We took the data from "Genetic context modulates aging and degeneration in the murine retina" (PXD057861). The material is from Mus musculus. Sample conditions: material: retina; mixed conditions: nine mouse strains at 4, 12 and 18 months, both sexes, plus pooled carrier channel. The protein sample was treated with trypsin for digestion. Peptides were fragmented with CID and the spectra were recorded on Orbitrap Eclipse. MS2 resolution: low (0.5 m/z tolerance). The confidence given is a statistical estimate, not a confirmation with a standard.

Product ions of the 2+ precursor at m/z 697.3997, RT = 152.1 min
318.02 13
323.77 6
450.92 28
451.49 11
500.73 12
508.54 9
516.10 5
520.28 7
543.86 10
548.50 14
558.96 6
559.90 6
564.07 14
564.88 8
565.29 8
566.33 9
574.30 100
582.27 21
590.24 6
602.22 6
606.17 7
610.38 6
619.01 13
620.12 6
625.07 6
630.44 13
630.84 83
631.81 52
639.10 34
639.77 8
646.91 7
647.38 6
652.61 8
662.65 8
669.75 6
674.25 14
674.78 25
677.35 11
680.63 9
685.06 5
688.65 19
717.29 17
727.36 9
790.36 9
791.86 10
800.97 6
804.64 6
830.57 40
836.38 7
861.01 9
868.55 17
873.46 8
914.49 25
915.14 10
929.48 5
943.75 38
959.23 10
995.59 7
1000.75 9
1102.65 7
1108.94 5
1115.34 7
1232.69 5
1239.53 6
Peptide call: (+304.21)-DLAILLGM(+15.99)LD
Confidence: confident
Modified residues: a TMTpro tag on the N-terminus and oxidation on M8 | Backbone bonds with an ion: 5 of 9 | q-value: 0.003 | From protein: Peroxiredoxin-6 (Prdx6, O08709) | Location: 109-118 | Cleavage: one end was not made by the enzyme | Stretches of unproven order: D1-A3, M8-D10
Marked peaks: y5+ (564.07) | y6+ (677.35) | y7+ (790.36) | b4+ (717.29) | b5+ (830.57) | b6+ (943.75) | b7+ (1000.75) | a9+ (1232.69) | precursor-H2O++ (688.65)